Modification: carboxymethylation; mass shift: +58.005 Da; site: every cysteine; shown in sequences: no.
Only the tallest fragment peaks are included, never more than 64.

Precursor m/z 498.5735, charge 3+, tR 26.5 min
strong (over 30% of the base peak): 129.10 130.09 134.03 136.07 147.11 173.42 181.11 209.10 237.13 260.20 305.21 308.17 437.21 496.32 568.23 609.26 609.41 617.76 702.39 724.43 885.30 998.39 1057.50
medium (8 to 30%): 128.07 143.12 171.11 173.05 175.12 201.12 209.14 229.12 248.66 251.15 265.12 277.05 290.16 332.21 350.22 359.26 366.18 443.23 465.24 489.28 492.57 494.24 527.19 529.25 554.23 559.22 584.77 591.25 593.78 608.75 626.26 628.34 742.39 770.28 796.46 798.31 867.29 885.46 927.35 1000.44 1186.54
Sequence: HAVEGDCDIHVLK
Probability: 0.99
Lower-ranked matches: none
Modified residues: only the fixed ones
Theoretical neutral mass: 1492.6980 Da
Intensity explained: 82%
Protein: Alpha-2-HS-glycoprotein (AHSG, P12763)
Residues: 108-120
Organism: Bos taurus
Neutral mass: 1492.699 Da
Order not fixed by the main ion series: H1-A2
Fragment annotation: 129.10 (y(1)-H2O), 130.09 (y(1)-NH3), 143.12 (int(AV-CO)), 147.11 (y(1)), 171.11 (int(AV)), 173.05 (int(GD)), 181.11 (a(2)), 201.12 (int(VE-CO)), 209.10 (b(2)), 209.14 (int(HV-CO)), 229.12 (int(VE)), 237.13 (int(HV)), 248.66 (y(4)++), 251.15 (int(IH)), 260.20 (y(2)), 277.05 (int(DC)), 290.16 (b(3)-H2O), 305.21 (y(5)++), 308.17 (b(3)), 350.22 (int(IHV)), 359.26 (y(3)), 366.18 (int(DIH)), 437.21 (b(4)), 443.23 (y(7)++), 465.24 (int(DIHV)), 492.57 (parent-H2O+++), 494.24 (b(5)), 496.32 (y(4)), 527.19 (int(CDIH)), 529.25 (y(9)++), 559.22 (b(10)-H2O++), 568.23 (b(10)++), 584.77 (y(10)-H2O++), 591.25 (b(6)-H2O), 593.78 (y(10)++), 608.75 (b(11)-H2O++), 609.26 (b(6)), 609.41 (y(5)), 617.76 (b(11)++), 724.43 (y(6)), 770.28 (b(7)), 867.29 (b(8)-H2O), 885.30 (b(8)), 885.46 (y(7)), 998.39 (b(9)), 1057.50 (y(9)), 1186.54 (y(10))

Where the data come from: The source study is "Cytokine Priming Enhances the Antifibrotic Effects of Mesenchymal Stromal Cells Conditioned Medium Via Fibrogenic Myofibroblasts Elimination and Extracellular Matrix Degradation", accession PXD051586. Species of origin: Homo sapiens. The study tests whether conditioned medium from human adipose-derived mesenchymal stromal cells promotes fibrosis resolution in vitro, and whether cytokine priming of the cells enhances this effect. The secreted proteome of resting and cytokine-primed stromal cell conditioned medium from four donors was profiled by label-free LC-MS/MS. Sample details: strain: adipose-derived mesenchymal stromal cells; material: conditioned medium; treatment: none (resting); extract: proteins retained on 3 kDa filter. Proteins were subjected to digestion with trypsin. The instrument was Orbitrap Fusion.